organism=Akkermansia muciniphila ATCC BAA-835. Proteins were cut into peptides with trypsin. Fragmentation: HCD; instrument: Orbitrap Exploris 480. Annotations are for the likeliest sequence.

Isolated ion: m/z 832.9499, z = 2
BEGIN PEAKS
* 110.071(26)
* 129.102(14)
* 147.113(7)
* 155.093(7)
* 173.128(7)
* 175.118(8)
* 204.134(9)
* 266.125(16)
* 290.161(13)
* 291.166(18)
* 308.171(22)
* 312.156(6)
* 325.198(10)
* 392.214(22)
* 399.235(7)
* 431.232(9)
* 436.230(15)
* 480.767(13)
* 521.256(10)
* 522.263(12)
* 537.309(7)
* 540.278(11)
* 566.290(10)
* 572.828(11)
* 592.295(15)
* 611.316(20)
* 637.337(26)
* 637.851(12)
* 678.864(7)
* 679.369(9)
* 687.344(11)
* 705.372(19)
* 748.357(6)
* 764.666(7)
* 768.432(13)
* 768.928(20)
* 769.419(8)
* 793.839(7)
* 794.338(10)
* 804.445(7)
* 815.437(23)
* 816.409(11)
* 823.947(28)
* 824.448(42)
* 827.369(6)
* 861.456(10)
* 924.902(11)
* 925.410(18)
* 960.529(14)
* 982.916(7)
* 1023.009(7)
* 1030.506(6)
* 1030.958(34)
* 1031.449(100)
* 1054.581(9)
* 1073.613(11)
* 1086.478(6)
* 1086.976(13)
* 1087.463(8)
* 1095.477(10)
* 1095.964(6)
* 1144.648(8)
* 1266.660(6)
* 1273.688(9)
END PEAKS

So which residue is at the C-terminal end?
K, lysine.

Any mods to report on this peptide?
No modification to report.

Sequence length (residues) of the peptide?
Number of residues: 15.

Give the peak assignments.
110.071: imm. H, 129.102: y1-H2O, 147.113: y1, 204.134: y2, 291.166: y3, 392.214: y4, 399.235: b3, 431.232: b7++, 480.767: b8++, 521.256: y5, 537.309: b9++, 572.828: b10++, 592.295: y6, 611.316: b5, 678.864: b12-H2O++, 679.369: b12-H2O++ isotope, 705.372: y7, 768.432: y14++, 768.928: y14++ isotope, 804.445: y8, 823.947: prec-H2O++, 824.448: prec-H2O++ isotope, 861.456: b7, 960.529: b8, 1054.581: y10, 1073.613: b9, 1144.648: b10, 1266.660: y12, 1273.688: b11

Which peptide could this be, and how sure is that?
ELRPDLHVLAETSGK
Posterior probability: 99%

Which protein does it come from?
L-glutamate gamma-semialdehyde dehydrogenase (Amuc_2066, B2UPA5), residues 752 to 766.

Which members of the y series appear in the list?
y1, y2, y3, y4, y5, y6, y7, y8, y10, y12 and y14.